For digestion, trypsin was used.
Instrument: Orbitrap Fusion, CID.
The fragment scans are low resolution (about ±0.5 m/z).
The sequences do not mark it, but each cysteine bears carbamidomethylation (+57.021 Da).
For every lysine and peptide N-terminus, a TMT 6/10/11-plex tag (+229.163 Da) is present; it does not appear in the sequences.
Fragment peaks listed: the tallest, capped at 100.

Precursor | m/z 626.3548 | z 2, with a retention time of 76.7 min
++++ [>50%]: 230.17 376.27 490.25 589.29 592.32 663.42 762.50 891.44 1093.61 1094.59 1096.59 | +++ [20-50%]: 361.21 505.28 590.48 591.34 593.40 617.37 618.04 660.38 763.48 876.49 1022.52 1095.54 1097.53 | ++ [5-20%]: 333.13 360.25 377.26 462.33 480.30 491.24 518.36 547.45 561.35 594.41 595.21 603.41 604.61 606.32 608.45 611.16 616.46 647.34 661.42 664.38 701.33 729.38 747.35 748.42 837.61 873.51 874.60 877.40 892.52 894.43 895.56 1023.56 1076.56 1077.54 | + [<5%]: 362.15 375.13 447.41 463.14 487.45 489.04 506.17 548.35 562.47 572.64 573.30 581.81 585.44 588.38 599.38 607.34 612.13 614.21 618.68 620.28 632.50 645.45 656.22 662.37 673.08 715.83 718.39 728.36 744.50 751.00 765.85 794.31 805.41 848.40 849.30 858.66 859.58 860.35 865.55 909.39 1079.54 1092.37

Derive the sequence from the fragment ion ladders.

For the precursor at m/z 626.3548 in charge state 2+, the neutral mass is 1250.695 Da.

Beginning at water plus a proton (19.018), read the y ions from the C-terminus:
y1 376.27: +357.25 = K(+229.16)
y2 505.28: +129.01 = E
y3 592.32: +87.04 = S
y4 663.42: +71.10 = A
y5 762.50: +99.08 = V
y6 891.44: +128.94 = E
The gap from the last y ion to the whole peptide (MH+) is 360.26, which corresponds to M with the terminal +229.16

Starting from a proton (1.007), the b series reads from the N-terminus:
b1 361.21: +360.20 = M with the terminal +229.16
b2 490.25: +129.04 = E
b3 589.29: +99.04 = V
b4 660.38: +71.09 = A
b5 747.35: +86.97 = S
b6 876.49: +129.14 = E
From: last b ion; to: whole peptide (MH+ - H2O); difference: 357.20 = K(+229.16)

The peptide matched here is MEVASEK; its mass is calculated as 1250.695 Da.

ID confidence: very strong
Explained peaks: 333.13 a1; 361.21 b1; 362.15 b1 iso1; 376.27 y1; 377.26 y1 iso1; 462.33 a2; 490.25 b2; 491.24 b2 iso1; 505.28 y2; 506.17 y2 iso1; 561.35 a3; 589.29 b3; 590.48 b3 iso1; 592.32 y3; 593.40 y3 iso1; 617.37 parent-H2O²⁺; 645.45 y4-H2O; 660.38 b4; 661.42 b4 iso1; 663.42 y4; 664.38 y4 iso1; 729.38 b5-H2O; 744.50 y5-H2O; 747.35 b5; 748.42 b5 iso1; 762.50 y5; 763.48 y5 iso1; 848.40 a6; 873.51 y6-H2O; 874.60 y6-H2O iso1; 876.49 b6; 877.40 b6 iso1; 891.44 y6; 892.52 y6 iso1